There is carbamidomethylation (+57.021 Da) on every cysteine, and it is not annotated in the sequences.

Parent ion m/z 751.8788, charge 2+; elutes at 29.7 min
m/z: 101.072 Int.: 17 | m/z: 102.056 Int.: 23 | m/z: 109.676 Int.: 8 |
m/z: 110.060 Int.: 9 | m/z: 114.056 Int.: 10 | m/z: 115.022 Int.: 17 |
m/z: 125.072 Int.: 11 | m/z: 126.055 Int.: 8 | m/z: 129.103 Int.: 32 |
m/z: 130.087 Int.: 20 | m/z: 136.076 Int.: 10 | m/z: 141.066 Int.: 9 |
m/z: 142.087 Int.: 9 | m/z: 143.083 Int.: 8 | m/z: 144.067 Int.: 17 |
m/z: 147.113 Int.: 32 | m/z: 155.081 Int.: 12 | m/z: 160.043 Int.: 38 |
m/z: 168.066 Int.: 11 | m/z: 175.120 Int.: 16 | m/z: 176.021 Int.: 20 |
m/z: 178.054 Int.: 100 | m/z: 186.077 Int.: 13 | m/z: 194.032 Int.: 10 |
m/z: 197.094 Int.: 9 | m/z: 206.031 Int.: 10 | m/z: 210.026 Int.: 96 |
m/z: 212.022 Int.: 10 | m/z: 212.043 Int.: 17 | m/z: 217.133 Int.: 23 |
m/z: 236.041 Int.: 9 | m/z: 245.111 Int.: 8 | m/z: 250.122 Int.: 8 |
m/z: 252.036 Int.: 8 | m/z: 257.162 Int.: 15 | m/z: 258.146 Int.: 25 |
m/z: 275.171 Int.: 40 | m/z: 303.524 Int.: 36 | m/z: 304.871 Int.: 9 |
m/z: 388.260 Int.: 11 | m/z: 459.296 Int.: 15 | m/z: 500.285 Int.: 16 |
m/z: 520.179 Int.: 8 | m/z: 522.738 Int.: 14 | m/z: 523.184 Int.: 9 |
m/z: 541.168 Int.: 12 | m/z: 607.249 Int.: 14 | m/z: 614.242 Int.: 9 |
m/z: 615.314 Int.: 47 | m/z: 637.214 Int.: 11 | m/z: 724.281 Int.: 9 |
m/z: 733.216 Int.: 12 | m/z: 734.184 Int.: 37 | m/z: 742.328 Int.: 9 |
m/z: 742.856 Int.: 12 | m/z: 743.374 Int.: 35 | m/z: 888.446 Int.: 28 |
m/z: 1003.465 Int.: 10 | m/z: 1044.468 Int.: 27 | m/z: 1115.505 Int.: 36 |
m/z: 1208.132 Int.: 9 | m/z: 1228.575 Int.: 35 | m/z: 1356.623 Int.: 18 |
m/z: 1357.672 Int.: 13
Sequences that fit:
1. RETLN[Deamidated]GEQDAIQK (99%)
PTMs: deamidation on N5
Elemental formula: C61H103N19O25
Precursor error: +3.9 ppm
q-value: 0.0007
Observed mass: 1501.743 Da
Order not shown by the fragments: R1-L4, G6-D9
Peak labels: {"Q immonium": 101.07, "E immonium": 102.06, "y1-H2O": 129.10, "y1-NH3": 130.09, "y1": 147.11, "y2-H2O": 257.16, "y2-NH3": 258.15, "y2": 275.17, "y3": 388.26, "y4": 459.30, "b4": 500.29, "b9²⁺": 522.74, "b5": 615.31, "precursor-NH3²⁺": 743.37, "y8": 888.45, "y9": 1003.47, "b9": 1044.47, "b10": 1115.51, "b11": 1228.58, "b12": 1356.62}

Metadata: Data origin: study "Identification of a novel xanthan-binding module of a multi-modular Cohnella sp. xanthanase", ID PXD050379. Material from Cohnella sp. was analysed. Recorded for this sample: strain: 56 VKM B-36720; genome: JAZDQE000000000; material: culture supernatant (secretome); extract: in-gel tryptic digest. Cleavage enzyme: trypsin. Tandem mass spectra were obtained on Q Exactive HF by means of HCD fragmentation.